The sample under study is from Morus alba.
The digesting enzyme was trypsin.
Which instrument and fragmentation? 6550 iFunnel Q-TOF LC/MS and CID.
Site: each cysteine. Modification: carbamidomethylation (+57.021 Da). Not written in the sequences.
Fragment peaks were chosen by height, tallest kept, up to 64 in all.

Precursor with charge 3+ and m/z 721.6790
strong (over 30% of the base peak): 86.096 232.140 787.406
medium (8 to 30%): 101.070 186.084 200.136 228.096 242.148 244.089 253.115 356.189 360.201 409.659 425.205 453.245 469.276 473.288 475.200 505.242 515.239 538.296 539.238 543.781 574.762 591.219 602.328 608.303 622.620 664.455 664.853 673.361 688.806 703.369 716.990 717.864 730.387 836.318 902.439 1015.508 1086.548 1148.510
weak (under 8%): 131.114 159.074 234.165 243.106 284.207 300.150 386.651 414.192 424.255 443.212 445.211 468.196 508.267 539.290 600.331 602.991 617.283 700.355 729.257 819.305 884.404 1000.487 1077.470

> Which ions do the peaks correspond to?
232.140 → y2 +GR
360.201 → y3 +Q
473.288 → y4 +L
602.328 → y5 +E
730.387 → y6 +Q
787.406 → y7 +G
902.439 → y8 +D
1015.508 → y9 +L
508.267 → y9^2
1086.548 → y10 +A
543.781 → y10^2
591.219 → b6
836.318 → b9 +SSA
1077.470 → b11 +IQ
1148.510 → b12 +A
443.212 → y8-NH3^2
244.089 → b3-H2O
242.148 → int(IQ)
86.096 → immonium L/I
101.070 → immonium Q

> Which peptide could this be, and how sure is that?
SSSEEASSAIQALDGQELQGR [secure]

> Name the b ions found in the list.
b6, b9, b11 and b12.